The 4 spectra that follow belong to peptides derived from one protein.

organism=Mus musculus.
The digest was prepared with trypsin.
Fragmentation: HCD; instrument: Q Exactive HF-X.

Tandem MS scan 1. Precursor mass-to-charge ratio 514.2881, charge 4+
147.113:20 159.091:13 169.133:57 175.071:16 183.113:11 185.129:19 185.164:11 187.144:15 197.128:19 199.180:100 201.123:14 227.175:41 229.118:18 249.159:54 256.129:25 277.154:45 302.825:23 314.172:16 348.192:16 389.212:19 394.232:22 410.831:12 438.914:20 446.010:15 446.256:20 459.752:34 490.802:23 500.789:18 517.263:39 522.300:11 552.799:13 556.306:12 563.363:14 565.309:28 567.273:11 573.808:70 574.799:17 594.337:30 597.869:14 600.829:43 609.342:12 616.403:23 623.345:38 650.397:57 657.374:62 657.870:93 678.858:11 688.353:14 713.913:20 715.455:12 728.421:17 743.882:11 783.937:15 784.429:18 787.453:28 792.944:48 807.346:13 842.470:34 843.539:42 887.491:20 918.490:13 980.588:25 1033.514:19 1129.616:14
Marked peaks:
* 147.113 = y1 +K
* 187.144 = y3^2 +IL
* 616.403 = y5 +SR
* 843.539 = y8 +GGL
* 980.588 = y9 +H
* 490.802 = y9^2
* 597.869 = y11^2 +TI
* 728.421 = y13^2 +NF
* 792.944 = y14^2 +E
* 842.470 = y15^2 +V
* 594.337 = y16^3 +P
* 175.071 = b2 +SS
* 783.937 = y14-18^2
* 784.429 = y14-17^2
* 256.129 = b3-18
Top candidate: SSVPVENFTIHGGLSRILK - confident

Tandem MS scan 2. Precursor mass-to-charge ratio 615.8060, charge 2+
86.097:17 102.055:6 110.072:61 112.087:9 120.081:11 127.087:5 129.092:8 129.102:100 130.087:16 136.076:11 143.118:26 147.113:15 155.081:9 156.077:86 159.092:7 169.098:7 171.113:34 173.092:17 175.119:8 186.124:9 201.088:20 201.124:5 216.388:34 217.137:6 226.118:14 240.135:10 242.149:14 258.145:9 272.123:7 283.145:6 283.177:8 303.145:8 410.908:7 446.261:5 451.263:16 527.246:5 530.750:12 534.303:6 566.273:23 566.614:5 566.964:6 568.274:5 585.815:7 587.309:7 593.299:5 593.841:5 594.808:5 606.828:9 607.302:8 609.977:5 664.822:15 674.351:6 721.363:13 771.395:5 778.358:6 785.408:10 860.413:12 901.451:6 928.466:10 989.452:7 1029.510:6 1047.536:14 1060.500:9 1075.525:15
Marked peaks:
* 156.077 = y1 +H
* 303.145 = y2 +F
* 860.413 = y6
* 989.452 = y7 +E
* 1060.500 = y8 +A
* 530.750 = y8^2
* 566.273 = y9^2 +A
* 171.113 = b2 +VA
* 242.149 = b3 +A
* 928.466 = b8
* 1075.525 = b9 +F
* 143.118 = a2
* 1047.536 = a9
* 272.123 = int. AAE
* 102.055 = E immonium
* 110.072 = H immonium
* 112.087 = R-17 immonium
* 120.081 = F immonium
* 159.092 = W immonium
Top candidate: VAAEWRNTFH - confident

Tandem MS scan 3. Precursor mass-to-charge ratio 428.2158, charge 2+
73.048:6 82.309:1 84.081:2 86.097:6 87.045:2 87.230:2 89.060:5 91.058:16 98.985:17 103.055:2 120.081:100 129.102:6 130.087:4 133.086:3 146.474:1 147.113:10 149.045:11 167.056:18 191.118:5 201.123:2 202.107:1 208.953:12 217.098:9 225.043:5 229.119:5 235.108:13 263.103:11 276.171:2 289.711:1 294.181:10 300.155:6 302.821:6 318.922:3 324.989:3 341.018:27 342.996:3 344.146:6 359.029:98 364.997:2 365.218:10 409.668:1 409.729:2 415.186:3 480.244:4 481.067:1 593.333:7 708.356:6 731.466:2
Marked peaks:
* 147.113 = y1 +K
* 294.181 = y2 +F
* 365.218 = y3 +A
* 480.244 = y4 +D
* 593.333 = y5 +L
* 708.356 = y6 +D
* 263.103 = b2 +FD
* 129.102 = y1-18
* 130.087 = y1-17
* 276.171 = y2-18
* 235.108 = a2
* 300.155 = int. LDA
* 344.146 = int. DLD
* 415.186 = int. DLDA
* 84.081 = K-17 immonium
* 86.097 = L/I immonium
* 120.081 = F immonium
Top candidate: FDLDAFK - confident

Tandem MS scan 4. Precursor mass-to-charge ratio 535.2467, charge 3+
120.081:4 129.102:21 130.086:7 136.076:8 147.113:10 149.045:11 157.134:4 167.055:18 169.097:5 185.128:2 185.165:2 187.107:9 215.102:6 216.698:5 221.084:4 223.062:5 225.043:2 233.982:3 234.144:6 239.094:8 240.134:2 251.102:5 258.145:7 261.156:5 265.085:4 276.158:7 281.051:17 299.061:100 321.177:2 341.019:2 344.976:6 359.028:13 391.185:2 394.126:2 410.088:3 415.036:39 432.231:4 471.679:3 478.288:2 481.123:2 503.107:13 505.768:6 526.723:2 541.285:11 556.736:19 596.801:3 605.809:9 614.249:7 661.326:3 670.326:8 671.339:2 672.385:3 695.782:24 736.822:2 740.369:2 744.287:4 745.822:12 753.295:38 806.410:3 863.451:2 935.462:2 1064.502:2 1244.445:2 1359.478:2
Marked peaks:
* 147.113 = y1 +K
* 276.158 = y2 +E
* 391.185 = y3 +D
* 863.451 = y7
* 432.231 = y7^2
* 505.768 = y8^2 +F
* 541.285 = y9^2 +A
* 605.809 = y10^2 +E
* 670.326 = y11^2 +E
* 745.822 = y12^2 +C[Trioxidation]
* 265.085 = b2 +IC[Trioxidation]
* 394.126 = b3 +E
* 129.102 = y1-18
* 130.086 = y1-17
* 258.145 = y2-18
* 596.801 = y10-18^2
* 661.326 = y11-18^2
* 736.822 = y12-18^2
* 120.081 = F immonium
Top candidate: IC[Trioxidation]EEAFTRSKDEK - fairly confident

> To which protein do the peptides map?
2-oxoglutarate dehydrogenase complex component E1 (Ogdh, Q60597).

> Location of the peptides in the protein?
VAAEWRNTFH (489-498), ICEEAFTRSKDEK (565-577), SSVPVENFTIHGGLSRILK (622-640), FDLDAFK (1014-1020).

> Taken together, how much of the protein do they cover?
They cover 49 of 1023 residues (5%).